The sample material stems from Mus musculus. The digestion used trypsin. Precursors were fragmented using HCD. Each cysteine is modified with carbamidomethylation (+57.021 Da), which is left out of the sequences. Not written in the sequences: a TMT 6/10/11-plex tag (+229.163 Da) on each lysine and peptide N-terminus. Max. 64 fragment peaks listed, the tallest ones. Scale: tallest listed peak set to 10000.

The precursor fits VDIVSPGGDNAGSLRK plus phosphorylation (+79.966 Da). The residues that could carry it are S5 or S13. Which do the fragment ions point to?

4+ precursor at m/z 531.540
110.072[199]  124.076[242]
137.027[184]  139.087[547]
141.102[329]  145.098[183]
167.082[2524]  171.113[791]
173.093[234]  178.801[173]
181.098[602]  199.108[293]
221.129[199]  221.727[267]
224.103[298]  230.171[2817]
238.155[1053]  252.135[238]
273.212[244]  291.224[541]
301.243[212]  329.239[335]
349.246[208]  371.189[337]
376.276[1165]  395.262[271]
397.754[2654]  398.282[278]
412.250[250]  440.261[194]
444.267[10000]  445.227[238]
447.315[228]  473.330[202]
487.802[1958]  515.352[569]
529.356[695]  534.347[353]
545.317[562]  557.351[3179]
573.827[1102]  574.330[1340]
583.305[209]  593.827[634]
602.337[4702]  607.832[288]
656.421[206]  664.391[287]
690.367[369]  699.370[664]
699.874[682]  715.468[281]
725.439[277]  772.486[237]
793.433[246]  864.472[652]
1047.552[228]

Supporting ion data: y7 2+ at 487.802, y9 2+ at 573.827 and y10 2+ at 602.337. Fit: S5, not S13. VDIVS(ph)PGGDNAGSLRK, modified at S5.

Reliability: confident, 99%
Fragment matches:
m/z 230.17: whole tag
m/z 301.24: a1
m/z 329.24: b1
m/z 376.28: y1
m/z 395.26: y5 2+
m/z 444.27: b2
m/z 487.80: y7 2+
m/z 515.35: y2-NH3
m/z 529.36: a3
m/z 545.32: y8 2+
m/z 557.35: b3
m/z 573.83: y9 2+
m/z 574.33: y9 2+ isotope
m/z 593.83: y10-NH3 2+
m/z 602.34: y10 2+
m/z 656.42: b4
m/z 715.47: y4-NH3
m/z 725.44: b5-H3PO4
m/z 772.49: y5-NH3